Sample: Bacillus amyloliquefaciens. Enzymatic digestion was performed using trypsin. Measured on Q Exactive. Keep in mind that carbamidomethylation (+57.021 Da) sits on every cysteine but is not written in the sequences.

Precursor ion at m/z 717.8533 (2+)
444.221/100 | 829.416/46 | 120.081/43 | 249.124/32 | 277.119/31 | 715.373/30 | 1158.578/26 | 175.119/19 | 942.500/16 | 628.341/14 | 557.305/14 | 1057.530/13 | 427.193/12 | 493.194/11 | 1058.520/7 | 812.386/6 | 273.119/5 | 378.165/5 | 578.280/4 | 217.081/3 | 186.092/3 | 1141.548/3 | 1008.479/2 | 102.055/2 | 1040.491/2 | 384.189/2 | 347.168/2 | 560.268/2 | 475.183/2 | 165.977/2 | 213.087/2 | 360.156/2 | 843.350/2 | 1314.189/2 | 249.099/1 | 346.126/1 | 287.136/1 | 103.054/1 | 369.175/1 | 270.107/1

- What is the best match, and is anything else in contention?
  {"FETDLNSAIPGDR": "90%"}

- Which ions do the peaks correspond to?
  175.119 (y1); 347.168 (y3); 444.221 (y4); 557.305 (y5); 628.341 (y6); 715.373 (y7); 829.416 (y8); 942.500 (y9); 1057.530 (y10); 1158.578 (y11); 277.119 (b2); 378.165 (b3); 493.194 (b4); 273.119 (y2-NH3); 427.193 (y4-NH3); 812.386 (y8-NH3); 1141.548 (y11-NH3); 360.156 (b3-H2O); 475.183 (b4-H2O); 249.124 (a2); 217.081 (internal TD); 270.107 (internal PGD); 346.126 (internal ETD); 102.055 (immonium E); 120.081 (immonium F)